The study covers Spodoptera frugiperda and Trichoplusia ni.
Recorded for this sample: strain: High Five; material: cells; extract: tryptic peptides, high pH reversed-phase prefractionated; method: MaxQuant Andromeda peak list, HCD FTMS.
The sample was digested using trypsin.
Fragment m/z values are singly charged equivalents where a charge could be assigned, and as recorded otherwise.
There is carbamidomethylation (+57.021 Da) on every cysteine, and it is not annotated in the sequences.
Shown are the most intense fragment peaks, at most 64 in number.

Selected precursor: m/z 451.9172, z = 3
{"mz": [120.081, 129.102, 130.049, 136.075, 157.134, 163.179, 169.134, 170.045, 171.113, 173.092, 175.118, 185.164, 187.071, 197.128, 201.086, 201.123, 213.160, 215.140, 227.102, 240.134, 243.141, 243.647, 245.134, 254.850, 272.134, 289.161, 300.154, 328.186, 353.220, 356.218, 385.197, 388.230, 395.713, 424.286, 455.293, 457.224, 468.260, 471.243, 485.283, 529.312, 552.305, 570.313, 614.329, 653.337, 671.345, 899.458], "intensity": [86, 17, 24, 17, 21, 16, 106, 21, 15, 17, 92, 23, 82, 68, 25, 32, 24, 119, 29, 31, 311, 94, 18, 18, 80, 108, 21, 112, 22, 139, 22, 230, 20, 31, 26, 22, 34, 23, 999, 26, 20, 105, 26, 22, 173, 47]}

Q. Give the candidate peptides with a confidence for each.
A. LELVDIGEPVNR 99%

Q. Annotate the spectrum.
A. 169.134 = internal-PV-CO, 171.113 = internal-IG, 175.118 = y1, 185.164 = internal-LV-CO, 187.071 = internal-GE, 197.128 = internal-PV, 213.160 = internal-LV, 215.140 = a2, 227.102 = internal-EP, 243.141 = y4++, 272.134 = y2-NH3, 289.161 = y2, 300.154 = internal-IGE, 328.186 = internal-LVD, 356.218 = b3, 388.230 = y3, 468.260 = y4-NH3, 485.283 = y4, 552.305 = b5-H2O, 570.313 = b5, 614.329 = y5, 653.337 = y6-H2O, 671.345 = y6, 899.458 = y8

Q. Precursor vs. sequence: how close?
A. That is an error of -0.2 ppm, since the calculated m/z is 451.9173.